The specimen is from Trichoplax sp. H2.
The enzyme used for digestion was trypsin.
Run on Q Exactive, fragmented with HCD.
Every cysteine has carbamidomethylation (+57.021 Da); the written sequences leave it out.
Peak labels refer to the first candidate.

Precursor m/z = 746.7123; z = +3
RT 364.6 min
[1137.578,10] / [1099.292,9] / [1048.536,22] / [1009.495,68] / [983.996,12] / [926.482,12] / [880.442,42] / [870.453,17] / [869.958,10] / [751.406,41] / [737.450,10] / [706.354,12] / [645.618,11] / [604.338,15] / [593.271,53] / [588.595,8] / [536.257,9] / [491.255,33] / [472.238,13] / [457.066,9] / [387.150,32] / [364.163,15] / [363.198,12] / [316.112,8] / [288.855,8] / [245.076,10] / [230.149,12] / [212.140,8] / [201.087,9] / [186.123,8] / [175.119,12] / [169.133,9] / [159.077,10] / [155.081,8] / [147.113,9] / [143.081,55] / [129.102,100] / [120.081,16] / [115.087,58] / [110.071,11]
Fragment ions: 175.119 is y1 | 363.198 is y3 | 491.255 is y4 | 604.338 is y5 | 751.406 is y6 | 880.442 is y7 | 1009.495 is y8 | 1137.578 is y9 | 869.958 is y15^2 | 926.482 is y16^2 | 983.996 is y17^2 | 1048.536 is y18^2 | 143.081 is b2 | 387.150 is b4 | 115.087 is a2 | 186.123 is internal GK | 201.087 is internal AE | 212.140 is internal TK-18 | 230.149 is internal TK | 245.076 is internal ED | 316.112 is internal AED | 120.081 is immonium F | 870.453 is y15^2 isotope
Peptide: AAEDLGKDSITKEEFLQTSR 0.99
Molecular formula: C95H156N26O36
Calculated monoisotopic mass: 2237.1176 Da
Error: -1.1 ppm
Matched intensity: 63%
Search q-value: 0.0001
Source protein: EF-hand domain-containing protein (TRIADDRAFT_21712, B3RPL0)
Precursor neutral mass: 2237.115 Da
Residues whose order the peaks leave open: G6-T11, T18-S19